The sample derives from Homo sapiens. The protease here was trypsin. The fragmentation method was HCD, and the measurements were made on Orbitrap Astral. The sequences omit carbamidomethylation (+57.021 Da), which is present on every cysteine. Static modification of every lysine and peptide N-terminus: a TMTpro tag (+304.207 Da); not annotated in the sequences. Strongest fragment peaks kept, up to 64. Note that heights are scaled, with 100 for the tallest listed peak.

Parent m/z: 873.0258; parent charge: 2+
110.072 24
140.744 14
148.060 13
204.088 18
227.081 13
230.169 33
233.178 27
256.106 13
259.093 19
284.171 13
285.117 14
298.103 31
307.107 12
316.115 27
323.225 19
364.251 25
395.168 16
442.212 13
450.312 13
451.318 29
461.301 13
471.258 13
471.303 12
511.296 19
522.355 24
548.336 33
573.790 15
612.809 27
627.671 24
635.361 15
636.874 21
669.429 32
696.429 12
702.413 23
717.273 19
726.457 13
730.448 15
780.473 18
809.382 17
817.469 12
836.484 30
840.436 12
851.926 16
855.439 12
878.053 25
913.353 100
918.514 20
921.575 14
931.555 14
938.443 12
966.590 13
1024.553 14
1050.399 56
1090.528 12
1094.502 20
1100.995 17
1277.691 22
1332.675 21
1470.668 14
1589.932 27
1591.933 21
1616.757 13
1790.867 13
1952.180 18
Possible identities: {"GVSSLSIQFAK": "99%"}
Mods: only the fixed ones | Formula: C67[13C]14H135N15[15N]4O22 | Calculated monoisotopic mass: 1744.0380 Da | Error: -0.6 ppm | Share of listed intensity explained: 15% | Source protein: F-actin-uncapping protein LRRC16A (CARMIL1, Q5VZK9) | Taxon: Homo sapiens | Observed mass: 1744.037 Da | Residues the ladder does not order: G1-V2, L5-Q8
Peak identities: y1 at 451.318, b2 at 461.301, y2 at 522.355, b3 at 548.336, b4 at 635.361, y3 at 669.429, b5-H2O at 730.448, b6-H2O at 817.469, b10-NH3 at 1277.691